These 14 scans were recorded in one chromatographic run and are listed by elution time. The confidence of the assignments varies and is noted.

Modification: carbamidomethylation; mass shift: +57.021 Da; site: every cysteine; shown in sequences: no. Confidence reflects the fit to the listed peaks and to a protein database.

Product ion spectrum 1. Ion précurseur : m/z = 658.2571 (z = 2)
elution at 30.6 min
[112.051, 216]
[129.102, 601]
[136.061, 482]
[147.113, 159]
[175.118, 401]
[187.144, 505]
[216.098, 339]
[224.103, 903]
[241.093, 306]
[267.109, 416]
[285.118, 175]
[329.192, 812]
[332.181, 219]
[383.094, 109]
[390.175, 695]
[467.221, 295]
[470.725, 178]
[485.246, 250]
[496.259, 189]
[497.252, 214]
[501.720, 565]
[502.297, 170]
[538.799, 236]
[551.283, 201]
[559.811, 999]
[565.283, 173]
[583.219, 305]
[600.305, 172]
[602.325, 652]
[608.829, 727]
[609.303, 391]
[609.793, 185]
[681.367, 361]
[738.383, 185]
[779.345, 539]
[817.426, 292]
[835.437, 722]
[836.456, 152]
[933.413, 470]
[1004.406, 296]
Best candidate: NTS(ph)PGPVSS(ph)PGR
Chance of being right: 0.75
Lower-ranked matches: NTS(ph)PGPVS(ph)SPGR 0.25
Fragment annotation, taking the likeliest candidate: y_1 175.12 | b_2 216.10 | b_3-H3PO4 285.12 | y_3 329.19 | b_3 383.09 | y_7++ 390.18 | y_9++ 467.22 | y_5-H3PO4 485.25 | y_10-H3PO4++ 501.72 | y_5 583.22 | y_7-H3PO4 681.37 | y_8-H3PO4 738.38 | y_7 779.35 | y_9-H3PO4 835.44 | y_9 933.41

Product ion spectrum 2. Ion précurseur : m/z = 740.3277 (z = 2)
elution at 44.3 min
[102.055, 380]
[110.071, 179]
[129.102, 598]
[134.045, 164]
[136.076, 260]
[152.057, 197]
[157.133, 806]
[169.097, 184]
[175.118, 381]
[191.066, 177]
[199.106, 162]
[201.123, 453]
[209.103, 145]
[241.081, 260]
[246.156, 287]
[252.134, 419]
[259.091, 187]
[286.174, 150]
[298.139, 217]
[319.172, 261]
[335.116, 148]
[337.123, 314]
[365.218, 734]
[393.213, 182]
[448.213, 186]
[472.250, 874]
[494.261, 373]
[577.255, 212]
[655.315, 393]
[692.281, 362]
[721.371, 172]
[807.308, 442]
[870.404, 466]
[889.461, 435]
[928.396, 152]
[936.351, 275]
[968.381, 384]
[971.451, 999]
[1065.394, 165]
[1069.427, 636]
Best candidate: EPAITSQNS(ph)PEAR
Chance of being right: 0.99
Lower-ranked matches: none close
Fragment annotation: a_1 102.06 | internal PA 169.10 | y_1 175.12 | a_2 199.11 | y_2 246.16 | internal AIT 286.17 | b_3 298.14 | b_4-H2O 393.21 | y_4 472.25 | b_5-H2O 494.26 | y_6-H3PO4 655.32 | y_8-H3PO4 870.40 | y_8 968.38 | y_9-H3PO4 971.45 | y_9 1069.43

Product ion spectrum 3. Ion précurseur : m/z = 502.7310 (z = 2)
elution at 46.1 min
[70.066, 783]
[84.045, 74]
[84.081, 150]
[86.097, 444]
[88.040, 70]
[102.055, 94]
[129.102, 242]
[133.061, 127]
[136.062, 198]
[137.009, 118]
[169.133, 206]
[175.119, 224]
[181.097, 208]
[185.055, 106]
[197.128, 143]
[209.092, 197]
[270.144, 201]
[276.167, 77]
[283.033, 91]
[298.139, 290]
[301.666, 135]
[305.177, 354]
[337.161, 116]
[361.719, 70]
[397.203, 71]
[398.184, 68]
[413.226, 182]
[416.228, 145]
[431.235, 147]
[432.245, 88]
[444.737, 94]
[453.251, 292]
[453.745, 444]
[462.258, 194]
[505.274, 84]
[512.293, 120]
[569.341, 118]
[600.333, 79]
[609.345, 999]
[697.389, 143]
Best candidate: S(ph)DLPVHTR
Chance of being right: 0.99
Lower-ranked matches: none close
Fragment annotation: imm. P 70.07 | imm. L/I 86.10 | imm. D 88.04 | internal PV-CO 169.13 | y_1 175.12 | b_2-H3PO4 185.06 | internal PV 197.13 | y_2 276.17 | b_2 283.03 | b_3-H3PO4 298.14 | y_5++ 305.18 | y_6++ 361.72 | y_3 413.23 | precursor-H3PO4++ 453.75 | y_4 512.29 | y_5 609.35

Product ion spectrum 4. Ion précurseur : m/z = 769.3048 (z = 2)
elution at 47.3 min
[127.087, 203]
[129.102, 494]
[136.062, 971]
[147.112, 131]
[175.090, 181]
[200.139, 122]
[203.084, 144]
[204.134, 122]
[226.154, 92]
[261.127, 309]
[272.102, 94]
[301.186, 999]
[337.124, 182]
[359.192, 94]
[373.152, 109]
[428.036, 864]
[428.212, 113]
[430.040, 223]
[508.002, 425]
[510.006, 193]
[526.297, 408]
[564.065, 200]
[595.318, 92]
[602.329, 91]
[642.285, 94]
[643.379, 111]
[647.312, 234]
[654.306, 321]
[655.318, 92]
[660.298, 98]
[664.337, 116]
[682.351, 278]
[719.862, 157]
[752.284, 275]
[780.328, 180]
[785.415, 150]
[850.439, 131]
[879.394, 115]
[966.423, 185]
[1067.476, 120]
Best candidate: AMS(ph)TTSVSS(ph)PQPGK
Chance of being right: 0.75
Lower-ranked matches: AMST(ph)TSVSS(ph)PQPGK 0.15
Fragment annotation, taking the likeliest candidate: y_1-H2O 129.10 | y_1 147.11 | a_2 175.09 | b_2 203.08 | y_2 204.13 | b_3-H3PO4 272.10 | y_3 301.19 | b_4-H3PO4 373.15 | y_5 526.30 | y_6-H3PO4 595.32 | b_7-H3PO4 660.30 | y_7-H3PO4 682.35 | y_7 780.33 | y_8 879.39 | y_9 966.42 | y_10 1067.48

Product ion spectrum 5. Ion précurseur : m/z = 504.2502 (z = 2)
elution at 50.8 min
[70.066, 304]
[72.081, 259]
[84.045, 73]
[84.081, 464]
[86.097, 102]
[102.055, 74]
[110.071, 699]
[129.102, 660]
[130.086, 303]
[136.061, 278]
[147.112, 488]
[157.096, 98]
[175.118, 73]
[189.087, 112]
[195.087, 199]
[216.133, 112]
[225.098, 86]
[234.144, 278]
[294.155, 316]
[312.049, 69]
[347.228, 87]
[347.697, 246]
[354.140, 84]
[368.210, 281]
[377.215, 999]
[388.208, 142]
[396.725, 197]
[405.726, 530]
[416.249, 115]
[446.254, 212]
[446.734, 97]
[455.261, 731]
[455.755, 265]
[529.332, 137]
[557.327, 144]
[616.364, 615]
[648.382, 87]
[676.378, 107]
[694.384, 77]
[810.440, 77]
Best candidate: VGHSLS(ph)ISK
Chance of being right: 0.90
Lower-ranked matches: VGHS(ph)LSISK 0.05
Fragment annotation, taking the likeliest candidate: imm. V 72.08 | imm. K-NH3 84.08 | imm. L/I 86.10 | imm. H 110.07 | a_2 129.10 | y_1-NH3 130.09 | y_1 147.11 | b_2 157.10 | internal GH 195.09 | y_2-H2O 216.13 | internal HS 225.10 | y_2 234.14 | b_3 294.16 | y_3 347.23 | y_7-H3PO4++ 377.22 | y_8-H3PO4++ 405.73 | y_4-H3PO4 416.25 | precursor-H3PO4++ 455.26 | y_5-H3PO4 529.33 | y_6-H3PO4 616.36 | b_7-H3PO4 676.38 | y_8-H3PO4 810.44

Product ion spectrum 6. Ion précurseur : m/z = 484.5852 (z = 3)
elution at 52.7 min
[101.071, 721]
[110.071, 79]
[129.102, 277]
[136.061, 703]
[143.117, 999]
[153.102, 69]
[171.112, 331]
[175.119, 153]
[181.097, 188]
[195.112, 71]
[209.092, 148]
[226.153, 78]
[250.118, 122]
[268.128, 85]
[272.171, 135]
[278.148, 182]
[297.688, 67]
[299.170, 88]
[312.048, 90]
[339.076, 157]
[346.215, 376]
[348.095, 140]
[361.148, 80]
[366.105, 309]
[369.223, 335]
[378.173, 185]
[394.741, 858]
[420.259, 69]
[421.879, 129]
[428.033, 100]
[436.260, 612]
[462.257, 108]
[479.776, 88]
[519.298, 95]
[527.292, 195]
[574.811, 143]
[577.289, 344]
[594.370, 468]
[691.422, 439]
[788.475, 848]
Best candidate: GLQPST(ph)PPPKPPR
Chance of being right: 0.90
Lower-ranked matches: GLQPS(ph)TPPPKPPR 0.05
Fragment annotation, taking the likeliest candidate: imm. Q 101.07 | a_2 143.12 | b_2-H2O 153.10 | b_2 171.11 | y_1 175.12 | internal PP 195.11 | internal PK 226.15 | y_2 272.17 | y_5++ 297.69 | b_3 299.17 | y_6++ 346.22 | internal PST(ph)-H2O 348.10 | internal PST(ph) 366.11 | y_3 369.22 | y_7++ 394.74 | internal PPPK 420.26 | y_8-H3PO4++ 436.26 | y_9-H3PO4++ 479.78 | y_10++ 577.29 | y_5 594.37 | y_6 691.42 | y_7 788.48

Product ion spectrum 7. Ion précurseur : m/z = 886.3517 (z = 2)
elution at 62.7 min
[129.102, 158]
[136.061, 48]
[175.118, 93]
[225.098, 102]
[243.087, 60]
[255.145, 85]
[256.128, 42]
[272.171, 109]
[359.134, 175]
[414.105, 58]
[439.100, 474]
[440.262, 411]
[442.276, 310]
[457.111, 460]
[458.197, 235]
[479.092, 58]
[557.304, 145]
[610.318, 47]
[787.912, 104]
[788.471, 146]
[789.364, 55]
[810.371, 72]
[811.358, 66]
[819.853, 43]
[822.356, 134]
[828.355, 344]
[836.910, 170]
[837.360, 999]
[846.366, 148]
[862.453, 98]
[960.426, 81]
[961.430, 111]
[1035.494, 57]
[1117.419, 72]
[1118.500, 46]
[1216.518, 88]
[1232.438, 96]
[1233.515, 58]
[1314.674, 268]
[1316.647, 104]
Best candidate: RGEDAGMSS(ph)EDDGLPR
Chance of being right: 0.45
Lower-ranked matches: RGEDAGMS(ph)SEDDGLPR 0.40
Fragment annotation, taking the likeliest candidate: y_1 175.12 | y_2-NH3 255.15 | y_2 272.17 | y_4 442.28 | b_4 458.20 | y_5 557.30 | precursor-H3PO4++ 837.36 | b_11-H3PO4 1117.42 | y_12-H3PO4 1216.52 | b_12-H3PO4 1232.44

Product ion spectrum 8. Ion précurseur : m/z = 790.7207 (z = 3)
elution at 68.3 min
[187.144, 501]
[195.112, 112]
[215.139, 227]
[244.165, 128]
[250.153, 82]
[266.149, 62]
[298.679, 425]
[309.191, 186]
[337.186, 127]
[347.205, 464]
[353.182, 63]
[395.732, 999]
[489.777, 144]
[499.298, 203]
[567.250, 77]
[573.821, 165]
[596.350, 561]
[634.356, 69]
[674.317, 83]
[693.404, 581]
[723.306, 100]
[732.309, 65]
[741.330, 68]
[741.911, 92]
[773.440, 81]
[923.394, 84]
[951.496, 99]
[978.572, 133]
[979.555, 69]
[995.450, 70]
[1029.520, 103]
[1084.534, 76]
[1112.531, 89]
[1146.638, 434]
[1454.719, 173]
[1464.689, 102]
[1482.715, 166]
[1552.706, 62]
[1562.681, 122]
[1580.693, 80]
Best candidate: TLSS(ph)PSNRPSGETSVPPPPAVGR
Chance of being right: 0.70
Lower-ranked matches: TLS(ph)SPSNRPSGETSVPPPPAVGR 0.15
Fragment annotation, taking the likeliest candidate: a_2 187.14 | internal PP 195.11 | b_2 215.14 | y_5++ 250.15 | internal PPA 266.15 | y_6++ 298.68 | y_7++ 347.21 | y_8++ 395.73 | y_5 499.30 | y_6 596.35 | y_7 693.40 | b_14-H2O++ 732.31 | b_8 923.39 | y_19++ 951.50 | y_21-H3PO4++ 1029.52 | b_15-H3PO4 1482.72 | a_15 1552.71 | b_15-H2O 1562.68 | b_15 1580.69

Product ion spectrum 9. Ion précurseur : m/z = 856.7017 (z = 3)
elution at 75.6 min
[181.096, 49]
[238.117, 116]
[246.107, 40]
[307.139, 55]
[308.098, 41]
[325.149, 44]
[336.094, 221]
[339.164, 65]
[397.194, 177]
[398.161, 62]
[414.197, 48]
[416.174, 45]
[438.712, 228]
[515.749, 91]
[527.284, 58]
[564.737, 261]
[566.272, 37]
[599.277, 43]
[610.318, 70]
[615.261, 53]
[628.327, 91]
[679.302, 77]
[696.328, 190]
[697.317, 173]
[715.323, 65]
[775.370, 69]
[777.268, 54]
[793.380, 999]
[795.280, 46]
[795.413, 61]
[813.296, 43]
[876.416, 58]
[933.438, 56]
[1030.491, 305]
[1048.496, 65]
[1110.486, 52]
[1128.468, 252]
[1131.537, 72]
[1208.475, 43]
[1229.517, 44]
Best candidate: SGTST(ph)PTTPGSTAITPGT(ph)PPSYSSR
Chance of being right: 0.45
Lower-ranked matches: SGTS(ph)TPTTPGSTAITPGT(ph)PPSYSSR 0.25; SGTSTPTT(ph)PGSTAITPGT(ph)PPSYSSR 0.10
Fragment annotation, taking the likeliest candidate: b_3 246.11 | internal PGT(ph) 336.09 | y_7++ 397.19 | internal PGSTA 414.20 | b_5-H3PO4 416.17 | y_8-H3PO4++ 438.71 | y_10-H3PO4++ 515.75 | internal PGSTAI 527.28 | y_10++ 564.74 | y_11-H3PO4++ 566.27 | y_5 599.28 | y_11++ 615.26 | y_6-NH3 679.30 | y_6 696.33 | b_8-H3PO4 715.32 | y_7-H2O 775.37 | y_7 793.38 | b_8 813.30 | y_8-H3PO4 876.42 | y_9-H3PO4 933.44 | y_10-H3PO4 1030.49 | y_10 1128.47 | y_11-H3PO4 1131.54 | b_13-H2O 1208.48 | y_11 1229.52

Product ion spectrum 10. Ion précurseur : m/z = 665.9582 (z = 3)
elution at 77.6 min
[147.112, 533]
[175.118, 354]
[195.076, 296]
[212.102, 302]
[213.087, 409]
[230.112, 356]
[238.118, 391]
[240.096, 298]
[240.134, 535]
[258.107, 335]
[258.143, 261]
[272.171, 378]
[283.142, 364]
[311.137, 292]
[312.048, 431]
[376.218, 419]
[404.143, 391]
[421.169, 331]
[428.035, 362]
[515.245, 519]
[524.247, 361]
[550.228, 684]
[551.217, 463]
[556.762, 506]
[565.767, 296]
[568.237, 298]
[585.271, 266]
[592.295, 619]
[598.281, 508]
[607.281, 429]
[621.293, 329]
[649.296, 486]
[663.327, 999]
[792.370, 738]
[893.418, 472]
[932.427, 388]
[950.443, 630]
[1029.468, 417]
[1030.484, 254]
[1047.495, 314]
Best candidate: QEYFVTT(ph)PGTEASETQK
Chance of being right: 0.98
Lower-ranked matches: none close
Fragment annotation: y_1 147.11 | a_2 230.11 | b_2-H2O 240.10 | b_2 258.11 | y_2-NH3 258.14 | internal YF-CO 283.14 | internal YF 311.14 | y_3 376.22 | b_3-NH3 404.14 | b_3 421.17 | y_10-H2O++ 515.25 | y_10++ 524.25 | b_4-H2O 550.23 | y_11-H3PO4++ 565.77 | b_4 568.24 | y_5 592.30 | b_5-H2O 649.30 | y_6 663.33 | y_7 792.37 | y_8 893.42 | y_9-H2O 932.43 | y_9 950.44 | y_10 1047.50

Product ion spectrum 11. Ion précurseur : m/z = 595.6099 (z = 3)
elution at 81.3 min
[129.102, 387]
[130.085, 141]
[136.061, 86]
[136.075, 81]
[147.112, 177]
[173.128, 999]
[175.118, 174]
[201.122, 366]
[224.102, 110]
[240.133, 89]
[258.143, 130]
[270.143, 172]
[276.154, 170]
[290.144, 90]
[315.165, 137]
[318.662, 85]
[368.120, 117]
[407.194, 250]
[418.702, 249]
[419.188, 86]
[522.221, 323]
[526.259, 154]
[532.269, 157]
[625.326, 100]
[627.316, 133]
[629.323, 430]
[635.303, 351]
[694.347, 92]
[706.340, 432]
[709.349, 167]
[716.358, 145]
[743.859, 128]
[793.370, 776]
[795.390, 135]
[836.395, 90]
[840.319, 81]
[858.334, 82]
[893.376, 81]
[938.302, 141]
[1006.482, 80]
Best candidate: SLS(ph)PGKENVSALDMEK
Chance of being right: 0.99
Lower-ranked matches: none close
Fragment annotation: y_1-H2O 129.10 | y_1-NH3 130.09 | y_1 147.11 | a_2 173.13 | b_2 201.12 | y_2-H2O 258.14 | b_3-H3PO4 270.14 | y_2 276.15 | internal GKE 315.17 | b_3 368.12 | y_3 407.19 | y_4 522.22 | internal PGKEN 526.26 | internal PGKENV 625.33 | y_5 635.30 | y_6 706.34 | y_13++ 709.35 | y_14-H3PO4++ 743.86 | y_7 793.37 | b_8-H3PO4 795.39 | b_8 893.38 | y_9 1006.48

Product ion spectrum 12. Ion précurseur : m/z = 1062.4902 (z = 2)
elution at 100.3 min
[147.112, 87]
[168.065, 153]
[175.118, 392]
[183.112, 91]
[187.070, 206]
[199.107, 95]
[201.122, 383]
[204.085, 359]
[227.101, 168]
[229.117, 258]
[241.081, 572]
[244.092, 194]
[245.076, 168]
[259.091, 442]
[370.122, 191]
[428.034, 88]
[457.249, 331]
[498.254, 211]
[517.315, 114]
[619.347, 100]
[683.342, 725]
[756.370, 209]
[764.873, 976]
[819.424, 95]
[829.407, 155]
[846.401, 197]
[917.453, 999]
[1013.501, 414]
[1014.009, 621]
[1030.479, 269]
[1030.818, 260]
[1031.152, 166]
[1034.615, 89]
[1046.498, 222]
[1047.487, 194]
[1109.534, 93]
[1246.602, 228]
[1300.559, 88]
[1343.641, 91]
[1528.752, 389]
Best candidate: SLS(ph)LDPGQSLEPHPEGPQR
Chance of being right: 0.55
Lower-ranked matches: S(ph)LSLDPGQSLEPHPEGPQR 0.35
Fragment annotation, taking the likeliest candidate: y_1 175.12 | b_2-H2O 183.11 | internal EG 187.07 | internal EP-CO 199.11 | b_2 201.12 | internal EP 227.10 | internal LD 229.12 | y_4 457.25 | b_5-H3PO4 498.25 | y_6 683.34 | y_14++ 764.87 | y_8 917.45 | precursor-H3PO4++ 1013.50 | precursor-H3PO4++ iso1 1014.01 | y_9 1046.50 | b_11-H3PO4 1109.53 | y_11 1246.60 | b_13-H3PO4 1343.64 | y_14 1528.75

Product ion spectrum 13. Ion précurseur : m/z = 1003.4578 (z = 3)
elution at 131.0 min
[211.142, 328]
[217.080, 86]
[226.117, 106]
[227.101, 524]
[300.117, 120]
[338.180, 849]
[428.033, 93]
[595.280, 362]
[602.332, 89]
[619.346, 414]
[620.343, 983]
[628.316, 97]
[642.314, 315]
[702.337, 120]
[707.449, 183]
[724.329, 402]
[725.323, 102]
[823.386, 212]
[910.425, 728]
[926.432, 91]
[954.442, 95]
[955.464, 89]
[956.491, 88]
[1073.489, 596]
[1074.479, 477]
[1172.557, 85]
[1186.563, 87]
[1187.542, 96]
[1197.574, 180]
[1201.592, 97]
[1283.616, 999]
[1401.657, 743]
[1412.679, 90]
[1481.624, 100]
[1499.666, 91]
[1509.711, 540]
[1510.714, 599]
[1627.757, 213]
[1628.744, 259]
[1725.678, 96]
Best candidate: AELS(ph)YRGPVSETEPEPLYSVEAADYR
Chance of being right: 0.65
Lower-ranked matches: AELSYRGPVS(ph)ETEPEPLYSVEAADYR 0.20
Fragment annotation, taking the likeliest candidate: internal PL 211.14 | internal SE 217.08 | internal EP 227.10 | y_2 338.18 | y_5 595.28 | y_11++ 642.31 | y_6 724.33 | y_7 823.39 | y_8 910.43 | y_16-NH3++ 926.43 | y_9 1073.49 | y_10 1186.56 | y_11 1283.62 | b_13-H3PO4 1401.66 | y_12 1412.68 | b_13-H2O 1481.62 | b_13 1499.67 | y_13 1509.71 | y_13 iso1 1510.71 | b_15-H3PO4 1627.76

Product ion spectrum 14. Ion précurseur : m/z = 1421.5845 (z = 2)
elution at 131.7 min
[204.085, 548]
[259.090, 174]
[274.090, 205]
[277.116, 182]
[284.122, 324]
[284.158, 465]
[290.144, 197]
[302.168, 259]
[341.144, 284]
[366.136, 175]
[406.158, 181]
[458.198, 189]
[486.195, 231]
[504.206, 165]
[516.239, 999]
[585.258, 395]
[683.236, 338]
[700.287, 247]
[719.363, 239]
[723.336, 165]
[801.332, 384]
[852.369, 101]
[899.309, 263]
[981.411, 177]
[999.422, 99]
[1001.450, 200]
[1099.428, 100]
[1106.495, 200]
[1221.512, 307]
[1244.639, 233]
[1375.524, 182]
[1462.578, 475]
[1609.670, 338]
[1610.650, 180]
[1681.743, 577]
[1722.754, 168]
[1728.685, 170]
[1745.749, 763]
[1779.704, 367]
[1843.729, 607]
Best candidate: TSLYFEEEPELEM(ox)ESLTDS(ph)PEDR
Chance of being right: 0.90
Lower-ranked matches: none close
Fragment annotation: internal EE 259.09 | internal FE 277.12 | b_3-H2O 284.16 | y_2 290.14 | b_3 302.17 | internal FEE 406.16 | y_4 516.24 | y_5-H3PO4 585.26 | y_5 683.24 | y_6-H3PO4 700.29 | b_6-H2O 723.34 | y_7-H3PO4 801.33 | b_7-H2O 852.37 | y_7 899.31 | b_8-H2O 981.41 | b_8 999.42 | y_9-H3PO4 1001.45 | y_9 1099.43 | y_11 1375.52 | y_14-H2O 1728.69 | y_15-H3PO4 1745.75 | y_15 1843.73

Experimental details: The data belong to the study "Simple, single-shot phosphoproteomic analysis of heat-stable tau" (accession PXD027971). Species in the dataset: Macaca mulatta and Rattus norvegicus. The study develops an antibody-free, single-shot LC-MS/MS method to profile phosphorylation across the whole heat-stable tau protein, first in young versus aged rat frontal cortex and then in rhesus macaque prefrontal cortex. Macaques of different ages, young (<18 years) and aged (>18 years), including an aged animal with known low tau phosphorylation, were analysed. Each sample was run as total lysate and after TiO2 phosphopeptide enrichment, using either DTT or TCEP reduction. Recorded for this sample: material: dorsolateral prefrontal cortex; time: 25.3 years of age; age group: aged; extract: heat-stable fraction, TiO2 phosphopeptide enrichment. Proteins were digested with trypsin. Acquisition instrument: Q Exactive.